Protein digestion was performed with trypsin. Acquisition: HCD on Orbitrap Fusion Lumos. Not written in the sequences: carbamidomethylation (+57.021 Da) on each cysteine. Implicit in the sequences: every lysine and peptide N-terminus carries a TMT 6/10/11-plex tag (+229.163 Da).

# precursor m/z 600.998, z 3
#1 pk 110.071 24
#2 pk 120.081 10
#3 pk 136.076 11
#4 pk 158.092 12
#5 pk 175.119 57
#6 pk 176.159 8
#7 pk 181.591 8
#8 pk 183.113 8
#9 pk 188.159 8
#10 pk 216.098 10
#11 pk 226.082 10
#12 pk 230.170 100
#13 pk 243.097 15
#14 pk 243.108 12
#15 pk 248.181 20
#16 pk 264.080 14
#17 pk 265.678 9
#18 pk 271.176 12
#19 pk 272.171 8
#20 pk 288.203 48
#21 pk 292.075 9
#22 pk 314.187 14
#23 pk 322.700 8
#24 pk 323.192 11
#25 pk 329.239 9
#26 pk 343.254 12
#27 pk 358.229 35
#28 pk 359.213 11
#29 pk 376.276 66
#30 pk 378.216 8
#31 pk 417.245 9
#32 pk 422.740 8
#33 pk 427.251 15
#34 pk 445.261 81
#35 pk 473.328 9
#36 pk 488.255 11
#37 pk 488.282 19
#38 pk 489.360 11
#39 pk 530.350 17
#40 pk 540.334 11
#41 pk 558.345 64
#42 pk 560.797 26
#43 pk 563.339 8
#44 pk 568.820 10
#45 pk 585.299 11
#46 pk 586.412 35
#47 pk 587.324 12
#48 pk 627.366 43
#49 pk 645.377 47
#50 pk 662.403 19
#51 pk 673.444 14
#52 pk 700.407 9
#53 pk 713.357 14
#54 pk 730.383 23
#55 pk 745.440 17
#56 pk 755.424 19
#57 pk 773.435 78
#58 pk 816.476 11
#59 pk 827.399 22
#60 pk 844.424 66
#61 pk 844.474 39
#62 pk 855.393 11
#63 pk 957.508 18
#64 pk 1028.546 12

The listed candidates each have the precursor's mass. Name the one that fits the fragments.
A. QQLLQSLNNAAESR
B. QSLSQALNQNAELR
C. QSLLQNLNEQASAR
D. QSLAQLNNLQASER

The peptide is QSLSQALNQNAELR (B). How many b and y ions match? 2 for A, 14 for B, 4 for C and 4 for D.

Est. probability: 0.99
Fragment assignments: 230.170 [tag ion]; 445.261 [b2]; 773.435 [b5]; 844.424 [y7]; 558.345 [b3]; 175.119 [y1]; 288.203 [y2]; 645.377 [b4]; 627.366 [b4-H2O]; 844.474 [b6]; 358.229 [b1]; 730.383 [y6]; 827.399 [y7-NH3]; 488.282 [y4]; 755.424 [b5-H2O]; 957.508 [y8]; 530.350 [a3]; 745.440 [a5]; 427.251 [b2-H2O]; 713.357 [y6-NH3]; 1028.546 [y9]; 243.108 [internal NQ]; 271.176 [y2-NH3]; 158.092 [y1-NH3]; 540.334 [b3-H2O]; 585.299 [y5-NH3]; 816.476 [a6]; 216.098 [internal SQ]; 417.245 [y3]